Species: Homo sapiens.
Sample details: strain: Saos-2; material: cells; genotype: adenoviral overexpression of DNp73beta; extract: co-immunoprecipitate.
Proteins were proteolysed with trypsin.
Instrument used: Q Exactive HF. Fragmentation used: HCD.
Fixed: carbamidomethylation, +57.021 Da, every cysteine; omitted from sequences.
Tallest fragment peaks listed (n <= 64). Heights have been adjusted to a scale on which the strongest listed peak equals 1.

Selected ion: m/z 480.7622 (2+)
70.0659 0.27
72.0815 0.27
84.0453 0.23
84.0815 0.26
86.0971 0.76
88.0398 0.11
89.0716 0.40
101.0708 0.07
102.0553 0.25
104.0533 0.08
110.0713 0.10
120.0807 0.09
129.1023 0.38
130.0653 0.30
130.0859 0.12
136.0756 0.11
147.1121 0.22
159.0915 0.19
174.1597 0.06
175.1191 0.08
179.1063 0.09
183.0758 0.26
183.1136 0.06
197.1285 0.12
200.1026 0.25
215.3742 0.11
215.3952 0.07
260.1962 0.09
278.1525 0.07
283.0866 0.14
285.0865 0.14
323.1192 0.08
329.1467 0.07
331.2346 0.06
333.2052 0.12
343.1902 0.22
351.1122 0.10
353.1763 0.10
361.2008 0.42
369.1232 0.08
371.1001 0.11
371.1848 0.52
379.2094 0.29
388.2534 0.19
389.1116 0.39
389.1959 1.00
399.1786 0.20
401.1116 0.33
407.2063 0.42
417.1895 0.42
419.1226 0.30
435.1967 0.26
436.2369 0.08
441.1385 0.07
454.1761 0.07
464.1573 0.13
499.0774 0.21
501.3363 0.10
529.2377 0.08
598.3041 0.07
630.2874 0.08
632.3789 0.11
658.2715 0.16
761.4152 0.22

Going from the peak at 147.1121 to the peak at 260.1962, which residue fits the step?
The two peaks differ by 113.0841; this matches leucine or isoleucine (L/I), residue mass 113.0841.

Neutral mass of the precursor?
That works out to 959.510 Da: (m/z − 1.00728) × 2.

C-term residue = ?
It is lysine (K).

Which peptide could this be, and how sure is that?
  AQEMIGALK	99%

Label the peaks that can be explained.
84.0453: imm(E-H2O); 84.0815: imm(K-NH3); 86.0971: imm(L/I); 101.0708: imm(Q); 102.0553: imm(E); 104.0533: imm(M); 129.1023: y1-H2O; 130.0859: y1-NH3; 147.1121: y1; 183.0758: b2-NH3; 200.1026: b2; 260.1962: y2; 329.1467: b3; 331.2346: y3; 388.2534: y4; 436.2369: y8-H2O²⁺; 501.3363: y5; 630.2874: b6; 632.3789: y6; 761.4152: y7

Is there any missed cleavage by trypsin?
Count: 0.